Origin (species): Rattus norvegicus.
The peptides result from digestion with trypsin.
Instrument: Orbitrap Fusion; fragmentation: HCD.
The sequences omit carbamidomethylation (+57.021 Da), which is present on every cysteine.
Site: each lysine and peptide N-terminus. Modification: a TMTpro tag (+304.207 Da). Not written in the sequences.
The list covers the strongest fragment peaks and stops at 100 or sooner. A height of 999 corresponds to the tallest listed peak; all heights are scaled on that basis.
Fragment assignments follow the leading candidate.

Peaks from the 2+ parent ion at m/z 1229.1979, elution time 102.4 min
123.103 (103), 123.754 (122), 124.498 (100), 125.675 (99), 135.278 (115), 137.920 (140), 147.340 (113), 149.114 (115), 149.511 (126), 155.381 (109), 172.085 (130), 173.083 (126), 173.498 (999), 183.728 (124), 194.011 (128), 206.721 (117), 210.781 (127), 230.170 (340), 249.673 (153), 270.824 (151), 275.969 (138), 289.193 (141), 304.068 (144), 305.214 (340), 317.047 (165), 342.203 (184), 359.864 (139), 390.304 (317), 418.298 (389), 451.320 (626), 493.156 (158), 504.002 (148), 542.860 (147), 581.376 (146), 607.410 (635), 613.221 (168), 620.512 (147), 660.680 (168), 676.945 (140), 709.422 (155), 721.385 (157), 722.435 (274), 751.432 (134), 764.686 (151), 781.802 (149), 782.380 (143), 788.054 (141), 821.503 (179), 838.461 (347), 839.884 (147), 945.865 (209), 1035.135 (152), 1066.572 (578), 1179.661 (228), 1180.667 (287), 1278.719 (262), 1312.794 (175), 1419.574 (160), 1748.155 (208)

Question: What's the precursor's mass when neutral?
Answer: 2456.381 Da; that is (m/z − 1.00728) times 2.

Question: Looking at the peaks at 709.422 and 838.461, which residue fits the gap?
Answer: The peaks are 129.039 apart, matching glutamate (E) with residue mass 129.043.

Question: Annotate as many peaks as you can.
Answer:
305.21: cleaved tag
342.20: int. VEL
390.30: a1
418.30: b1
451.32: y1
607.41: y3
709.42: b4
722.44: y4
821.50: y5
838.46: b5
1066.57: b7
1179.66: b8
1180.67: b8 iso1
1278.72: b9

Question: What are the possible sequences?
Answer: LGFSEVELVQMVVDGVK (confidence 99%)

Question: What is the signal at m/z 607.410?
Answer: The ion observed at m/z 607.410 is y3. It represents the last 3 residues (GVK), charge 1+.